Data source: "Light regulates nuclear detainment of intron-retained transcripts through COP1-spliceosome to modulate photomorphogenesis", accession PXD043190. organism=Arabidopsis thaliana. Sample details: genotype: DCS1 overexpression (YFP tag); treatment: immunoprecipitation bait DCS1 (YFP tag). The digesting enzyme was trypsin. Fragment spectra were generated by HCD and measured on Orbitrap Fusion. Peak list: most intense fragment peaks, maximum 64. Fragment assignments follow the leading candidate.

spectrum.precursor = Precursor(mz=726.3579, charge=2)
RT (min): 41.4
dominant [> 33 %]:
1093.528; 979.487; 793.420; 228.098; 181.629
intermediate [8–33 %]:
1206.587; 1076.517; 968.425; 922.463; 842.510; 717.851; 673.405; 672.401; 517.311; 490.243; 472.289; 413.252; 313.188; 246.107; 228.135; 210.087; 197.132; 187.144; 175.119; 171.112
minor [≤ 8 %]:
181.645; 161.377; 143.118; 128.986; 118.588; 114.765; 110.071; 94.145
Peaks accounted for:
- y1, 175.119
- y4, 517.311
- y6, 793.420
- y7, 922.463
- y8, 979.487
- y8²⁺, 490.243
- y9, 1093.528
- b3, 246.107
- b3-H2O, 228.098
- parent-NH3²⁺, 717.851
- internal-LN, 228.135
Best candidate: GSTLNGEFEDVKR - high, 99%
Modifications: none
Precursor error: -2.7 ppm
Share of listed intensity explained: 56%
Peptide ends: one end was not made by the enzyme
Stretches of unproven order: G1-T3, F8-E9, D10-K12